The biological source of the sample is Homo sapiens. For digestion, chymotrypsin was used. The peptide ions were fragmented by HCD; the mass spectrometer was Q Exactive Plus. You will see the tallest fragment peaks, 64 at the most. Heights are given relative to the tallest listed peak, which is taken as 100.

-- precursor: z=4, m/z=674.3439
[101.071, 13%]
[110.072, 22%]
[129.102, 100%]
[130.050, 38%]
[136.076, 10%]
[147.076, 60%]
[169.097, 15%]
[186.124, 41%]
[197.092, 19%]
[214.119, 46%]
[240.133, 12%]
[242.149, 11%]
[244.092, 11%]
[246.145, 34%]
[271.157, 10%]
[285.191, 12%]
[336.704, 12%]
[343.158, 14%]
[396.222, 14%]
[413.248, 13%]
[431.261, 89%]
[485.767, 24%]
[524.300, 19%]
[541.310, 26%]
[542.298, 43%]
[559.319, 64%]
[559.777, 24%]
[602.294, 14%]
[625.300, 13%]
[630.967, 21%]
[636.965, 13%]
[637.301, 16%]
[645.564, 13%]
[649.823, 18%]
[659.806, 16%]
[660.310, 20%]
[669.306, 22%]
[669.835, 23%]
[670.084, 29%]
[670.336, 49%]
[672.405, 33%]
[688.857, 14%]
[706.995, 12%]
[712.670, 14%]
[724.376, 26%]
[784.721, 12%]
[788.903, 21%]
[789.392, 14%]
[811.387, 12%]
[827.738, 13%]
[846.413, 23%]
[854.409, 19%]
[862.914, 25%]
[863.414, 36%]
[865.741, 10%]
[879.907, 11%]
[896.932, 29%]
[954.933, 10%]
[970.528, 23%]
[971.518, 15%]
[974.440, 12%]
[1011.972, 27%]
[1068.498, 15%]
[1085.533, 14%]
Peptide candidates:
1. VNEKMKTATDEAYKDPSNLQGKVQ 90%
Mods: none | Intensity explained: 70% | Cleavages seen: 15 of 23 | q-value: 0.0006 | Source protein: Spectrin alpha chain, non-erythrocytic 1 (SPTAN1, Q13813) | Residues: 589-612 | Precursor neutral mass: 2693.346 Da
Peaks accounted for: 431.261 y4, 559.319 y5, 147.076 y1, 670.336 p-17(4+)+i, 214.119 b2, 542.298 y5-17, 186.124 a2, 130.050 y1-17, 863.414 b15(2+)+i, 246.145 y2, 672.405 y6, 670.084 p-17(4+), 896.932 y16(2+), 1011.972 b18(2+), 724.376 y13(2+), 862.914 b15(2+), 559.777 b10(2+), 485.767 y9(2+), 970.528 y9, 669.835 p-18(4+), 846.413 y15(2+), 788.903 y14(2+), 197.092 b2-17, 854.409 b15-17(2+), 637.301 b17(3+)+i, 1068.498 b19(2+), 712.670 b19(3+), 688.857 y12(2+), 343.158 b3, 602.294 b5, 413.248 y4-18, 827.738 y22(3+), 101.071 Q immonium, 636.965 b17(3+), 285.191 int. GKV, 336.704 y6(2+), 784.721 y21(3+), 244.092 int. NE, 242.149 int. LQ, 136.076 Y immonium